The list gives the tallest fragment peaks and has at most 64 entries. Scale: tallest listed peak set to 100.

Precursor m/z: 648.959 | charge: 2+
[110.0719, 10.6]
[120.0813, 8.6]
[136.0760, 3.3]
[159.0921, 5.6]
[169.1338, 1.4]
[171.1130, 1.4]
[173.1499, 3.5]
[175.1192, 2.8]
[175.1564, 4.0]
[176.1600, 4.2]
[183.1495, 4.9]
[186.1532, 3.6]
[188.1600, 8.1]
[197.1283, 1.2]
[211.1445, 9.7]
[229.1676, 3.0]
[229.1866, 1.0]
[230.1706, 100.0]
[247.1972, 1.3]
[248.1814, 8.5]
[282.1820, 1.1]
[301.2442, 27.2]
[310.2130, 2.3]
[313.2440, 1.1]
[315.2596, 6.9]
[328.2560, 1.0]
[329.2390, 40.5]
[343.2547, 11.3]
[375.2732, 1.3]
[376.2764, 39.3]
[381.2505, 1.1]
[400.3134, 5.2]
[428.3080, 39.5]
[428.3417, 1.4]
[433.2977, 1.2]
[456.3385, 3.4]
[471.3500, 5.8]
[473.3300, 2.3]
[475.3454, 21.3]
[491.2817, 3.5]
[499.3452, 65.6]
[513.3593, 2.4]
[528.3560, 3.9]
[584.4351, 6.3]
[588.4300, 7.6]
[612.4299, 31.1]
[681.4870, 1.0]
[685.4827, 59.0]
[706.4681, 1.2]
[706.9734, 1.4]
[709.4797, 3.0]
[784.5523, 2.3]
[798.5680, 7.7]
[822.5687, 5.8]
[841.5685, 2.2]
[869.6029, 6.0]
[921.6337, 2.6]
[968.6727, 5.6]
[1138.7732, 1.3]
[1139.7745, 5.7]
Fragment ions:
376.28: y1
475.35: y2
588.43: y3
685.48: y4
798.57: y5
869.60: y6
968.67: y7
329.24: b1
428.31: b2
499.35: b3
612.43: b4
709.48: b5
822.57: b6
921.63: b7
301.24: a1
400.31: a2
471.35: a3
584.44: a4
681.49: a5
171.11: int. VA
183.15: int. LP-CO
211.14: int. LP
282.18: int. ALP
310.21: int. PLV
381.25: int. VALP
230.17: whole tag
Potential peptides:
1. [TMT6plex]-VVALPLVK[TMT6plex], probability 99%
Modified residues: a TMT 6/10/11-plex tag on the N-terminus and a TMT 6/10/11-plex tag on K8; Theoretical neutral mass: 1295.8946 Da; Protein: Perilipin-5 (Plin5, Q8BVZ1); Residues: 41-48; Measured neutral mass: 1295.903 Da

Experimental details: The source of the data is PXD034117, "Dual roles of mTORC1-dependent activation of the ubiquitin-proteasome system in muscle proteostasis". The sample material stems from Mus musculus. Protease: trypsin. Measurements were performed with Q Exactive HF as the instrument.